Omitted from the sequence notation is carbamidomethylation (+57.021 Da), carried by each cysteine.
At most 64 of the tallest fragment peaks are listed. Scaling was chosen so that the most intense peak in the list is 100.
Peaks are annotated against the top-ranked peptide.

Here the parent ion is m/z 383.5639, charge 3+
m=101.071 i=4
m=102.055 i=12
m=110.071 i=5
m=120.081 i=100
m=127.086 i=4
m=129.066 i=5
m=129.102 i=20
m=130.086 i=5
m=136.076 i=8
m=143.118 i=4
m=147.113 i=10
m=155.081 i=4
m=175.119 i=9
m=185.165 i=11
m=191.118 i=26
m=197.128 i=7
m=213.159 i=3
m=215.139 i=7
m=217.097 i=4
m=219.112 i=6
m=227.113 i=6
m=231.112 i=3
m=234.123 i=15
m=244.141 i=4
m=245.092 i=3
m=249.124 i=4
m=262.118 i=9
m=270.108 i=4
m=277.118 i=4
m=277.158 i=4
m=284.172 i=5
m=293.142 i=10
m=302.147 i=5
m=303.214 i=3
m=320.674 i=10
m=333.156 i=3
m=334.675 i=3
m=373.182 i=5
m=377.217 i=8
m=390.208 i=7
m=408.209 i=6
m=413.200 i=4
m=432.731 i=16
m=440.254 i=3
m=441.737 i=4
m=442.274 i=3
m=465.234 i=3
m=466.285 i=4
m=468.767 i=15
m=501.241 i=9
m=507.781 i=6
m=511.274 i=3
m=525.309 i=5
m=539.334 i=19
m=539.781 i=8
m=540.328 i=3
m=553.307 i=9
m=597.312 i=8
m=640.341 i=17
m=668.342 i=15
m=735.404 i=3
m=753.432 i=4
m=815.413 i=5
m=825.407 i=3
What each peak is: 539.334 y5, 468.767 y9++, 185.165 a2, 175.119 y1, 525.309 y10++, 213.159 b2, 440.254 y8++, 442.274 y4
Call: VLGPDKPPVAR
Confidence: 90%
Theoretical neutral mass: 1147.6713 Da; Matched intensity: 13%; Bonds covered: 6 of 10; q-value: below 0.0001; Measured neutral mass: 1147.670 Da; Stretches of unproven order: P4-K6, P8-A10
Likely also present: AFNFANQAHK (3+, m/z 383.19): 147.113 y1, 219.112 b2, 284.172 y2, 333.156 b3, 597.312 y5, 668.342 y6, 815.413 y7

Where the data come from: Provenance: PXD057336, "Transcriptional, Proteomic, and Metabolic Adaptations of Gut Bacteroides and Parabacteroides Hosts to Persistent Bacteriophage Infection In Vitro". Protease used: trypsin. Instrument: Orbitrap Exploris 480, HCD.